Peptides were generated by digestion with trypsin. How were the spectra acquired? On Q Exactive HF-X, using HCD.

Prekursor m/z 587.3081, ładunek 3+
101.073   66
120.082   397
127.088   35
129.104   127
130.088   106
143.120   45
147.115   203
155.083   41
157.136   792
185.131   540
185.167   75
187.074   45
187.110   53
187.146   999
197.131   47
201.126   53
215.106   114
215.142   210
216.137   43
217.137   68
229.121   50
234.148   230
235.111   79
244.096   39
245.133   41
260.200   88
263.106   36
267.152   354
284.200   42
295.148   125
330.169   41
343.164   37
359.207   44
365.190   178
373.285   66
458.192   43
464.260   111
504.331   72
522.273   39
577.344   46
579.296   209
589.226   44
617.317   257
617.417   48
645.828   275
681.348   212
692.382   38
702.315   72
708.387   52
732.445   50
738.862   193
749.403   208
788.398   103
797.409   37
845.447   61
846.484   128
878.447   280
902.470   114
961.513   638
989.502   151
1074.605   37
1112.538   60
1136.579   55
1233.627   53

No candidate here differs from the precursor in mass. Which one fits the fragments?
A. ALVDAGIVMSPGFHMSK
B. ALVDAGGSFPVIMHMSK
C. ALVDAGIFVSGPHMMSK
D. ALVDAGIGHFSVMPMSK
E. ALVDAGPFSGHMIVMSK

(E)
Matched b and y fragment ions: 11 for A, 12 for B, 11 for C, 11 for D and 18 for E.

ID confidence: firm
Marked peaks:
| m/z | ion |
|---|---|
| 120.082 | F immonium |
| 127.088 | internal GP-CO |
| 129.104 | y1-H2O+ |
| 130.088 | y1-NH3+ |
| 147.115 | y1+ |
| 155.083 | internal GP |
| 157.136 | a2+ |
| 185.131 | b2+ |
| 187.074 | internal DA |
| 187.110 | internal VD-CO |
| 215.106 | internal VD |
| 216.137 | y2-H2O+ |
| 217.137 | internal PF-CO |
| 234.148 | y2+ |
| 235.111 | internal FS |
| 244.096 | internal DAG |
| 245.133 | internal PF |
| 284.200 | b3+ |
| 343.164 | internal VDAG |
| 365.190 | y3+ |
| 464.260 | y4+ |
| 577.344 | y5+ |
| 617.317 | y11++ |
| 645.828 | y12++ |
| 681.348 | y13++ |
| 708.387 | y6+ |
| 738.862 | y14++ |
| 788.398 | y15++ |
| 845.447 | y7+ |
| 902.470 | y8+ |
| 989.502 | y9+ |
| 1136.579 | y10+ |
| 1233.627 | y11+ |
Further peaks fit a co-eluting peptide: FFEGLGYSPR/2 at m/z 586.80, with b2+ 295.148, y3+ 359.207, y4+ 522.273, y5+ 579.296, y6+ 692.382, y7+ 749.403, y8+ 878.447